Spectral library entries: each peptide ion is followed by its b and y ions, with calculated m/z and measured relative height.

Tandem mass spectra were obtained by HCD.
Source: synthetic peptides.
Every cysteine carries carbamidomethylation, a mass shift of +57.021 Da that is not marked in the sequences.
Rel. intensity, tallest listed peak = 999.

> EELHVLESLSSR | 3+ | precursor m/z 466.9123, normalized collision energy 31
175.119 120 y1
231.637 30 y4++
262.151 120 y2
349.183 999 y3
462.267 270 y4
509.235 90 b4
514.280 30 y9++
549.299 509 y5
608.304 90 b5
678.342 220 y6
721.388 30 b6
791.426 70 y7
850.430 20 b7
890.494 50 y8
937.463 20 b8

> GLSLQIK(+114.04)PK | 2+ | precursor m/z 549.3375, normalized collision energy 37
147.113 140 y1
171.113 599 b2
244.166 969 y2
258.145 539 b3
364.227 10 y5++
371.229 60 b4
420.769 20 y6++
486.303 999 y3
499.287 40 b5
599.388 609 y4
727.446 569 y5
840.530 220 y6
854.509 10 b7
927.562 360 y7

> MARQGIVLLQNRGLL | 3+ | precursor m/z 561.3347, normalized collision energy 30
132.102 400 y1
245.186 90 y2
329.179 110 b6++
350.709 30 y6++
359.186 30 b3
378.713 140 b7++
407.251 90 y7++
435.255 90 b8++
458.309 40 y4
544.266 110 b5
572.352 410 y5
657.350 559 b6
662.409 60 y12++
690.898 70 b12++
700.410 999 y6
719.409 450 b13++
756.419 879 b7
775.951 410 b14++
813.494 709 y7
869.503 490 b8
926.578 340 y8
982.587 70 b9
1025.647 60 y9

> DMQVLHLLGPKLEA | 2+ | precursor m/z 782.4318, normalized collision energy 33
247.075 280 b2
332.182 70 y3
375.133 999 b3
460.277 70 y4
474.202 519 b4
489.293 70 y9++
504.271 10 b9++
545.835 30 y10++
552.797 10 b10++
557.329 210 y5
587.286 150 b5
595.369 30 y11++
614.351 370 y6
616.845 40 b11++
659.398 200 y12++
673.387 320 b12++
724.345 340 b6
724.918 70 y13++
727.435 190 y7
737.908 230 b13++
837.429 330 b7
840.519 150 y8
950.513 320 b8
977.578 270 y9
1007.534 240 b9
1090.662 170 y10
1189.730 80 y11
1232.682 40 b11
1317.789 10 y12

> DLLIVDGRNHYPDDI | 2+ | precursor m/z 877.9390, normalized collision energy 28
229.118 320 b2
342.202 500 b3
455.286 170 b4
459.209 999 y4
567.307 170 b10++
622.272 230 y5
648.838 210 b11++
707.341 110 y12++
754.878 210 b13++
763.884 190 y13++
812.392 440 b14++
820.426 100 y14++
996.547 110 b9
1086.496 220 y9
1133.606 320 b10
1201.523 210 y10
1296.670 749 b11
1300.592 270 y11